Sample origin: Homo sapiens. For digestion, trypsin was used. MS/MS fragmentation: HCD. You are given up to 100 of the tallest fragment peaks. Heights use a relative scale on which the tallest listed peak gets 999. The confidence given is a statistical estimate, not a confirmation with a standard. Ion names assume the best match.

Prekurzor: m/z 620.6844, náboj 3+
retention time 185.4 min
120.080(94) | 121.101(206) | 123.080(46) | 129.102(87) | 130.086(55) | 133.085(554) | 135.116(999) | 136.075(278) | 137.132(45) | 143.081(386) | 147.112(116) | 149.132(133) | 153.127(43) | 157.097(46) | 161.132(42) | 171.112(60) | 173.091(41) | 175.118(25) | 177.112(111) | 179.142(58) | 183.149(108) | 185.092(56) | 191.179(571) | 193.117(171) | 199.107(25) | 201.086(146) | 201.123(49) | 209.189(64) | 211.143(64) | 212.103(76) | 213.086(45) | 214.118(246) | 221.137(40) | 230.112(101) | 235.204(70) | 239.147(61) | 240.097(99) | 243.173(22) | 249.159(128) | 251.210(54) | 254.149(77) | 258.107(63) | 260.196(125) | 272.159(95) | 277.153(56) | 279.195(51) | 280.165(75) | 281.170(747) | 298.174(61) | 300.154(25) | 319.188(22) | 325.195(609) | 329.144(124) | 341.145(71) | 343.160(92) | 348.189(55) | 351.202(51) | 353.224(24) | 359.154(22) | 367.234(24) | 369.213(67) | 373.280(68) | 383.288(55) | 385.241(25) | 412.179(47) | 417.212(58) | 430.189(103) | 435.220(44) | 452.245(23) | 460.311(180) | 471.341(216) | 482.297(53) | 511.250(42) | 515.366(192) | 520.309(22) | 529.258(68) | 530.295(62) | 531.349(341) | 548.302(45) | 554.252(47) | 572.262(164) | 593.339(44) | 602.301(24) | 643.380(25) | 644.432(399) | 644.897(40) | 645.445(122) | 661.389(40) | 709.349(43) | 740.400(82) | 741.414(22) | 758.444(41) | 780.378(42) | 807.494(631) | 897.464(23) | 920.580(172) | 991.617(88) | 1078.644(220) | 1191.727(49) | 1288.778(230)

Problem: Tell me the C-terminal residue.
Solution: K = lysine.

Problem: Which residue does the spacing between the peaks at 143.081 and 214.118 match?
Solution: Difference 71.037, in line with alanine (A) (residue mass 71.037).

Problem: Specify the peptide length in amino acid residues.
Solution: Its length is 17 residues.

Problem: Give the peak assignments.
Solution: y1 +K = 147.112, y2 +I = 260.196, y3 +L = 373.280, y4 +S = 460.311, y5 +A = 531.349, y6 +L = 644.432, y7 +Y = 807.494, y8 +L = 920.580, y9 +A = 991.617, y10 +S = 1078.644, y11 +L = 1191.727, y12 +P = 1288.778, y12(2+) = 644.897, b1 +(+43.01)-V = 143.081, b2 +A = 214.118, b3 +E = 343.160, b5 +QT = 572.262, y1-18 = 129.102, y1-17 = 130.086, y2-17 = 243.173, b5-18 = 554.252, internal LSA-18 = 254.149, internal LSA = 272.159, internal PLS-18 = 280.165, internal PLS = 298.174, internal AEQ = 329.144, internal EQT-18 = 341.145, internal ALY = 348.189, internal EQT = 359.154, internal PLSA = 369.213, internal LSAL = 385.241, internal AEQT = 430.189, internal SALY = 435.220, internal PLSAL = 482.297, imm Y = 136.075

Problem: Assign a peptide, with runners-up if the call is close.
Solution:
1) (+43.01)-VAEQTPLSALYLASLIK - very strong, 99%

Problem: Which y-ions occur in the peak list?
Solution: y1, y2, y3, y4, y5, y6, y7, y8, y9, y10, y11 and y12.

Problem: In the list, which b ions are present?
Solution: b1, b2, b3 and b5.